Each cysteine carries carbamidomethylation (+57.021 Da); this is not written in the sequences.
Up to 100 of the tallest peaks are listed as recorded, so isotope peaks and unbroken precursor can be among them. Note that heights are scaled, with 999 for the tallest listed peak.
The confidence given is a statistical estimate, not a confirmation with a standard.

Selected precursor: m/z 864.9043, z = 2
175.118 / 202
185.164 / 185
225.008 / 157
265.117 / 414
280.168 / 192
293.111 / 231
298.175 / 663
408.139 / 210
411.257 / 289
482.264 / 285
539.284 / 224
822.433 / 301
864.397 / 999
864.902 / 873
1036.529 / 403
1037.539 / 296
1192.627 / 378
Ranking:
1. YEDEGVDVAVYQSVR (prob. 90%)
PTMs: none
Elemental formula: C75H113N19O28
Calculated mass: 1727.8002 Da
Mass error: -3.6 ppm
Protein match: Glycine--tRNA ligase beta subunit (glyS, Q9I7B8)
Order not shown by the fragments: Y1-E2, G5-V6, D7-V8, A9-V14
Explained peaks: 864.902 precursor++, 265.117 a2, 1036.529 y9, 1192.627 y11, 822.433 y7, 1037.539 y9 iso1, 293.111 b2, 408.139 b3, 175.118 y1

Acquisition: The sample originates from Pseudomonas aeruginosa PAO1. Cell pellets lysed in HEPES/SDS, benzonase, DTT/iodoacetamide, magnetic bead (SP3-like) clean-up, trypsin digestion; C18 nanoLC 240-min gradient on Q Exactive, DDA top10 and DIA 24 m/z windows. Conditions of this sample: material: cells; medium: M9 minimal medium; time: 16 h (mid-log phase). The digesting enzyme was trypsin. Instrument for these spectra: Q Exactive.